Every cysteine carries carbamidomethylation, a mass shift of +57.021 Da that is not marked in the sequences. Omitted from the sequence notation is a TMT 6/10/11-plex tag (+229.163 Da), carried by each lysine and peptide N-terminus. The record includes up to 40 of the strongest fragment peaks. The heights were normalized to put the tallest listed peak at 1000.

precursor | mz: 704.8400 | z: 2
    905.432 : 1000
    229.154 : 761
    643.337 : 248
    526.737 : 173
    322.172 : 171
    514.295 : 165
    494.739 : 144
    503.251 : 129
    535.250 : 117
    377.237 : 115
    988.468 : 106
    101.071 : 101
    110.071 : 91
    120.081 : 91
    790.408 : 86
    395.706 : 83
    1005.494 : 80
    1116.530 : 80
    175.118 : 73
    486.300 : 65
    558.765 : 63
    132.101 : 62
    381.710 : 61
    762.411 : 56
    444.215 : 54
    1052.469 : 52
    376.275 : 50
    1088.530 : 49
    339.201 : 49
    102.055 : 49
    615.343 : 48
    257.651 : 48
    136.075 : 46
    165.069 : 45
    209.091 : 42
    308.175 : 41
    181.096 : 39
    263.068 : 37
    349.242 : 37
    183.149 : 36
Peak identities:
132.101 y1 +L
229.154 y2 +P
377.237 b1 +F
514.295 b2 +H
643.337 b3 +E
790.408 b4 +F
395.706 b4²⁺
905.432 b5 +D
1052.469 b6 +M[Oxidation]
526.737 b6²⁺
339.201 y3-H2O
444.215 b5-H2O²⁺
988.468 b6-CH4SO
1116.530 b7-CH4SO
349.242 a1
486.300 a2
615.343 a3
762.411 a4
263.068 internal DM[Oxidation]
101.071 Q immonium
102.055 E immonium
110.071 H immonium
120.081 F immonium
Ranked matches:
1. FHEFDM[Oxidation]QPL (confidence 99%)
Mass error: -2.9 ppm; Backbone bonds with an ion: 8 of 8; From protein: LIM domain-containing protein (NEMVEDRAFT_v1g160257, A7RLT9); Residues: 303-311; Protein's organism: Nematostella vectensis; Neutral mass: 1407.665 Da

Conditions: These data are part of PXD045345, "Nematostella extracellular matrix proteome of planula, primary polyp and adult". The sample was taken from Nematostella vectensis. Conditions of this sample: material: decellularized mesoglea (extracellular matrix). Peptides were produced with trypsin as the protease. Acquisition was done on Q Exactive.